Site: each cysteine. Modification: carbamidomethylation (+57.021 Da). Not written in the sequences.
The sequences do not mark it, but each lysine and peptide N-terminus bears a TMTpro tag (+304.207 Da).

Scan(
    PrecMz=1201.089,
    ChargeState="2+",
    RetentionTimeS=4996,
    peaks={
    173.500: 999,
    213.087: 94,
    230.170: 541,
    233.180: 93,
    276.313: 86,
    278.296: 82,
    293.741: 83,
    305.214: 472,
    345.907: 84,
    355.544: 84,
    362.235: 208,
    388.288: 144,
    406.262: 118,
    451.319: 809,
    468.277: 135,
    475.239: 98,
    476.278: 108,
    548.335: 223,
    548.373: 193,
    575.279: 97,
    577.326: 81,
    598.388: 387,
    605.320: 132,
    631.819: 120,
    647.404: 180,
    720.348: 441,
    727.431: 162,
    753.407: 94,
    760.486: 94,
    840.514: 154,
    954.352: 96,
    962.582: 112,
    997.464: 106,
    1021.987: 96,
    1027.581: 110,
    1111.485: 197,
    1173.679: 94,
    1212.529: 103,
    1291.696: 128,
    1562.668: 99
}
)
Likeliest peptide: GGGEDFEDTYGELEFK
Confidence in the match: 0.99
PTMs: only the fixed ones
Calculated monoisotopic mass: 2400.1618 Da
Share of listed intensity explained: 42%
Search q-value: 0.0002
From protein: Sodium/calcium exchanger 3 (Slc8a3, P70549)
Protein positions: 575-590
Observed mass: 2400.163 Da
Order not shown by the fragments: F6-D8, Y10-E12
Peak annotations: 451.319: y1; 305.214: cleaved tag; 720.348: b5; 598.388: y2; 362.235: b1; 1111.485: b8; 727.431: y3; 840.514: y4; 605.320: b4; 476.278: b3; 1212.529: b9; 577.326: a4

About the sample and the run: Organism of origin: Rattus norvegicus. The sample: material: whole brain. Proteolytic enzyme: trypsin. Measured on Orbitrap Fusion (HCD).